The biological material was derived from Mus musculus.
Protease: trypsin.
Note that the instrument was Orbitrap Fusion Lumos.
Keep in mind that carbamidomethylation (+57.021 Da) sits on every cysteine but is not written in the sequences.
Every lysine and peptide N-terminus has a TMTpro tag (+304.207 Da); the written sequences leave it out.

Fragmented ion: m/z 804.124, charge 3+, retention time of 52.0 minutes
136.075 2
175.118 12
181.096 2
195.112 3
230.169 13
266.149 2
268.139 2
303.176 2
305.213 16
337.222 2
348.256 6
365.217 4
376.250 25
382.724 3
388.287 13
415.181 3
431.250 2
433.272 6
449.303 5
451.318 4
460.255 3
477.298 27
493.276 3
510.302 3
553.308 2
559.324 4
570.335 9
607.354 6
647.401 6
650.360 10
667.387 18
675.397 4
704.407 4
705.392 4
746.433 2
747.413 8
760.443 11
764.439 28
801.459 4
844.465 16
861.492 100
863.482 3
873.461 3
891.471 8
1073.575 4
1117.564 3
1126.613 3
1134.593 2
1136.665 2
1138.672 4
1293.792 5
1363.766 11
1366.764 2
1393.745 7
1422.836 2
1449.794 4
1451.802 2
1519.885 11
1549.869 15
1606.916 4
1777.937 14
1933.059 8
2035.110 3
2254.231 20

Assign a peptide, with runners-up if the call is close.
ATPTESPEKPPPPAVQR
Match confidence: 0.99

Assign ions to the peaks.
175.118 y1+; 195.112 PP internal; 266.149 PPA internal; 303.176 y2+; 305.213 whole tag; 348.256 a1+; 365.217 PPAV internal; 376.250 b1+; 382.724 y7++; 415.181 PTES internal; 431.250 y8++; 449.303 a2+; 460.255 PPPPA internal; 477.298 b2+; 493.276 PPAVQ internal; 553.308 y5-NH3+; 559.324 PPPPAV internal; 570.335 y5+; 647.401 y9++; 650.360 y6-NH3+; 667.387 y6+; 675.397 b4+; 746.433 SPEK internal; 747.413 y7-NH3+; 760.443 y11++; 764.439 y7+; 844.465 y8-NH3+; 861.492 y8+; 863.482 b11-H2O++; 873.461 b6-H2O+; 891.471 b6+; 1117.564 b8+; 1293.792 y9+; 1422.836 y10+; 1519.885 y11+; 1549.869 b9+; 1606.916 y12+; 2035.110 y16+

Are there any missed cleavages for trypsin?
Missed cleavages: none.

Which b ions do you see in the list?
b1, b2, b4, b6, b8 and b9.

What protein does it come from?
Uncharacterized protein C1orf198 homolog (Q8C3W1), residues 273 to 289.

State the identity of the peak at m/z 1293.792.
The m/z 1293.792 peak is y9+, meaning the last 9 residues (KPPPPAVQR), charge 1+.